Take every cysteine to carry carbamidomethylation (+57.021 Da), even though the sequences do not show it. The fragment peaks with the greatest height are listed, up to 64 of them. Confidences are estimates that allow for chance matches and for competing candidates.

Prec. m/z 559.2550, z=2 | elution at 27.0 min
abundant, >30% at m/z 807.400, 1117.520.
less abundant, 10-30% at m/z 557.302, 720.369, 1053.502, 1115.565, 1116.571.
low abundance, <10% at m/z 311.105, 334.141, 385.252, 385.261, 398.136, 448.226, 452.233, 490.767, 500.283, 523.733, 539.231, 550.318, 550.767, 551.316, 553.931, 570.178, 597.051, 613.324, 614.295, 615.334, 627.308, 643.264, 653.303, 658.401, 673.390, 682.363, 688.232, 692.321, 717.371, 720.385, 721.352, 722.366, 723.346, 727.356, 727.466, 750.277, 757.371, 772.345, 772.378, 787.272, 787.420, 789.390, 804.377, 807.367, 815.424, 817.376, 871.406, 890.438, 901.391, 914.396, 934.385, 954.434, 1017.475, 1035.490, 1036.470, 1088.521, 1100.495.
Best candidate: YM[Oxidation]SYGDIPR
Probability: 99%
PTMs: oxidation on M2
Formula: C49H72N12O16S
Theoretical neutral mass: 1116.4910 Da
Mass error: +4.0 ppm
Bonds covered: 6 of 8
Residues the ladder does not order: I7-R9
Explained peaks: 807.40 -> y7, 557.30 -> y5, 720.37 -> y6, 385.25 -> y3, 954.43 -> y8, 890.44 -> y8-64, 500.28 -> y4, 311.11 -> b2, 789.39 -> y7-18, 334.14 -> b3-64, 398.14 -> b3

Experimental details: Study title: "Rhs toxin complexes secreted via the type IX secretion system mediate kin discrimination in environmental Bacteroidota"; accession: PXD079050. Taxonomy: Chryseobacterium nematophagum. Recorded for this sample: material: culture supernatant (secreted proteins); time: overnight culture; extract: TCA precipitation. The peptides result from digestion with trypsin. The spectra were recorded on timsTOF HT.